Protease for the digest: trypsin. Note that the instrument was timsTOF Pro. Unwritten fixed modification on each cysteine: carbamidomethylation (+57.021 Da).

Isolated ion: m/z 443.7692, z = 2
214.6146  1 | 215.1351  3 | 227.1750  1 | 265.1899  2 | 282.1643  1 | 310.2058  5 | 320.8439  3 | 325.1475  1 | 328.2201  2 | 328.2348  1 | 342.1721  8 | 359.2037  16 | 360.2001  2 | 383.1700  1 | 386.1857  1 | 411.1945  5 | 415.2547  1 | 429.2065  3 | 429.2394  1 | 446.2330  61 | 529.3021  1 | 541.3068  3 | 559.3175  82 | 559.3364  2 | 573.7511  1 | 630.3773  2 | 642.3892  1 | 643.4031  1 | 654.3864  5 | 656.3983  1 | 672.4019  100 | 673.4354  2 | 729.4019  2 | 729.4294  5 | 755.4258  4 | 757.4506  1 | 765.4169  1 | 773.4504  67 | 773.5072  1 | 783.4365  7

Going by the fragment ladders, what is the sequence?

Neutral mass 885.524 Da (precursor m/z 443.7692, 2+).

The y series goes from the C-terminus, and its starting value is water plus a proton (19.018):
y? 359.2037: +340.1859 = a gap, not read here
y? 446.2330: +87.0293 = S
y? 559.3175: +113.0845 = L/I
y? 672.4019: +113.0844 = L/I
y? 773.4504: +101.0485 = T
MH+ exceeds the last y ion by 113.08, corresponding to L/I

b-ion ladder, read starting at the N-terminus, from a single proton (1.007):
b2 215.1351: +214.1278 = possibly L/I + T
b3 328.2201: +113.0850 = L/I

The steps fix LTLLS[gap 340.1859], where a mass stands for residues that they leave open. L = Leu or Ile.

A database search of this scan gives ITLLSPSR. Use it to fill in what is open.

The gap of 340.1859 is PSR, calculated 340.186.
The whole peptide comes to 885.528 Da, against 885.524 measured.

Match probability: 0.99
Interpreted peaks: y4-H2O++ at 214.6146 | b2 at 215.1351 | LL internal at 227.1750 | b3 at 328.2201 | y3-NH3 at 342.1721 | y3 at 359.2037 | TLLS internal at 415.2547 | y4-NH3 at 429.2065 | y4 at 446.2330 | y5-H2O at 541.3068 | y5 at 559.3175 | y6-H2O at 654.3864 | y6 at 672.4019 | y7 at 773.4504